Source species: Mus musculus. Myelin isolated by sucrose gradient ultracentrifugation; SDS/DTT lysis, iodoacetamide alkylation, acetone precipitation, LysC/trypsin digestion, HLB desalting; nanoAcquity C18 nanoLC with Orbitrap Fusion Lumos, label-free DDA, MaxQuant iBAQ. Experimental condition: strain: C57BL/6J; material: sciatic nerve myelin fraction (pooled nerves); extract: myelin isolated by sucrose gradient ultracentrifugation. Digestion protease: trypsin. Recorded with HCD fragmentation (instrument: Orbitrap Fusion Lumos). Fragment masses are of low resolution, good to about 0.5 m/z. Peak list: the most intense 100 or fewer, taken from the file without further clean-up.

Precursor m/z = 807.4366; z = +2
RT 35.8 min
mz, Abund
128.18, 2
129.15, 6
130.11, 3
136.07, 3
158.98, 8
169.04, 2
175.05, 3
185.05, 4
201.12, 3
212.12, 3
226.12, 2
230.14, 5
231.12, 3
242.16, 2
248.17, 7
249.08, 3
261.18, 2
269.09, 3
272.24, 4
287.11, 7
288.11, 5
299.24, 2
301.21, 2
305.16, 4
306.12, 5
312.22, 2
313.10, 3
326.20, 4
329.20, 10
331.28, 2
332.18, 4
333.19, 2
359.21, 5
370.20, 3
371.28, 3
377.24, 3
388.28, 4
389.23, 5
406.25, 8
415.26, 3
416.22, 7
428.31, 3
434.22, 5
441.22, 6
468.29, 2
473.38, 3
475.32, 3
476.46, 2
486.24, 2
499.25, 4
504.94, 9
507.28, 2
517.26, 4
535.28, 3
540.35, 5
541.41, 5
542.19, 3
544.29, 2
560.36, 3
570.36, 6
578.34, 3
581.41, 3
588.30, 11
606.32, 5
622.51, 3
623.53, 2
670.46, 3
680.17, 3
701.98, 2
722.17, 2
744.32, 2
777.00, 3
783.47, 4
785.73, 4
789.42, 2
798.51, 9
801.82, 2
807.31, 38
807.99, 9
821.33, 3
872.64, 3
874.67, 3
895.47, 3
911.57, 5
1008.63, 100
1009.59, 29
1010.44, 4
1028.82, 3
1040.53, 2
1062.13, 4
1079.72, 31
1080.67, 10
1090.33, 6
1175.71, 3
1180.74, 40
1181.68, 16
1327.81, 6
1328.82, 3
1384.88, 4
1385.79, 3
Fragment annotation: 272.24 y2+; 329.20 y3+; 428.31 y4+; 541.41 y5+; 670.46 y6+; 783.47 y7+; 911.57 y8+; 1008.63 y9+; 504.94 y9++; 1079.72 y10+; 1180.74 y11+; 1327.81 y12+; 1384.88 y13+; 230.14 b3+; 287.11 b4+; 434.22 b5+; 535.28 b6+; 606.32 b7+; 312.22 y3-NH3+; 212.12 b3-H2O+; 269.09 b4-H2O+; 416.22 b5-H2O+; 517.26 b6-H2O+; 588.30 b7-H2O+; 406.25 a5+; 507.28 a6+; 578.34 a7+; 798.51 precursor-H2O++; 1009.59 y9+ isotope; 1080.67 y10+ isotope; 1181.68 y11+ isotope; 1328.82 y12+ isotope; 1385.79 y13+ isotope
Peptide call: TGAGFTAPQIELVGPR
Reliability: 50%
Not ruled out: TGAGFTAPQLELVGPR - 50%
The sequence fits with Ile and with Leu.
Neutral mass: 1612.859 Da